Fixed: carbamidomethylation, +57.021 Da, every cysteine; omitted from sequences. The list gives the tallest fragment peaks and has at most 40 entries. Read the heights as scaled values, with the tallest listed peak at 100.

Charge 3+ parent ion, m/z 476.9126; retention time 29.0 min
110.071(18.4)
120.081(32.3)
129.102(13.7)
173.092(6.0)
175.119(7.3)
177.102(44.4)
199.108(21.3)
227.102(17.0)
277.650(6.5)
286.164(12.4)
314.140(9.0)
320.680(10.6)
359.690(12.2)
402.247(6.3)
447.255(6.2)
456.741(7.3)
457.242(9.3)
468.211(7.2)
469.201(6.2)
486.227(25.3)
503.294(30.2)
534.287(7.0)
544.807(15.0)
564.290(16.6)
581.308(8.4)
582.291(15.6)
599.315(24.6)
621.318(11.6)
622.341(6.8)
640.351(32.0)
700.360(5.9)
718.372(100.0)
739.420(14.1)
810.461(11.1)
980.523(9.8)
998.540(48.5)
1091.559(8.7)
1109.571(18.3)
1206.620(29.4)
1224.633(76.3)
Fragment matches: 175.119: y1 +R, 402.247: y3 +LN, 503.294: y4 +T, 640.351: y5 +H, 320.680: y5^2, 739.420: y6 +V, 810.461: y7 +A, 998.540: y9 +ST, 564.290: y10^2 +E, 1224.633: y11 +P, 622.341: y5-H2O, 447.255: y8-H2O^2, 980.523: y9-H2O, 1109.571: y10-H2O, 1206.620: y11-H2O, 177.102: a2, 173.092: internal TA, 199.108: internal PE-CO, 227.102: internal PE, 110.071: immonium H, 120.081: immonium F
Sequence: GFPESTAVHTLNR 99%
Elemental formula: C62H97N19O20; Calculated mass: 1427.7157 Da; Bonds covered: 9 of 12; Organism: Sordaria macrospora; Observed mass: 1427.716 Da

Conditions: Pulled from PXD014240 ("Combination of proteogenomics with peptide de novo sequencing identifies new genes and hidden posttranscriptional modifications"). Sample from Sordaria macrospora. The sample: strain: R19027 (wild type); genotype: wild type; genome: PRJNA391581; material: mycelium; time: 7 days; medium: BMM liquid medium; method: trypsin digestion, pH 8. Proteolytic enzyme: trypsin.